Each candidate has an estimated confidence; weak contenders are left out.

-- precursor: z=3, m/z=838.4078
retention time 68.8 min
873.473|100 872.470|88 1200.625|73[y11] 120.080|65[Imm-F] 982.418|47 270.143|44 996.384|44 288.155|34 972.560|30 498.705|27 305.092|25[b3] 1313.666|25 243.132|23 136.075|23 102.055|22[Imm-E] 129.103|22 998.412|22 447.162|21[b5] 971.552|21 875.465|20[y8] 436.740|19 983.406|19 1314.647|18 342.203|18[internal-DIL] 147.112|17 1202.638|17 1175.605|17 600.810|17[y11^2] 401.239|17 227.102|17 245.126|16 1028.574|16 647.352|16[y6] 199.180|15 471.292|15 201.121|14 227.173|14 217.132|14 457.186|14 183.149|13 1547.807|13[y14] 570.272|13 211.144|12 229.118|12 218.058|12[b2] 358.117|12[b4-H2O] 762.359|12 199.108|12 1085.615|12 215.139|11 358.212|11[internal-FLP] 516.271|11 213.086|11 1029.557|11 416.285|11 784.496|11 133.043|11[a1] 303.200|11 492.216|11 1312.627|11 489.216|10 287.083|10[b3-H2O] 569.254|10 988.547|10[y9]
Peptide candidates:
1. C[Carbamidomethyl]GSAAIC[Carbamidomethyl]FVSFLPDILDSKAEGR | 90%
Modifications: carbamidomethylation on C1 and carbamidomethylation on C7
Calculated monoisotopic mass: 2512.2090 Da
Error: -3.0 ppm
Bonds covered: 8 of 22
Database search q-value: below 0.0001
Measured neutral mass: 2512.202 Da
Likely interfering peptide: SSLIDPDGGELVELIVPETEIGVK [z=3] - 147.112 is y1 | 288.155 is b3 | 303.200 is y3 | 401.239 is b4 | 416.285 is y4 | 516.271 is b5 | 872.470 is y8 | 1312.627 is b13

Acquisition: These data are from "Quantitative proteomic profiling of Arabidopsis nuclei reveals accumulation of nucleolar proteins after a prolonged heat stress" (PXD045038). The sample was prepared from Arabidopsis thaliana. Percoll-gradient nuclei isolation from seedlings; nuclear proteins stacked in SDS-PAGE gel, in-gel trypsin digestion; nanoAcquity nanoLC coupled to Q Exactive Plus, data-dependent acquisition, label-free XIC quantification (Proline). The sample: strain: Col-0; material: seedling nuclei; time: 15-day-old seedlings; medium: MS medium with 1% sucrose; extract: nuclear protein extract. Enzyme used for proteolysis: trypsin. MS used: Q Exactive Plus.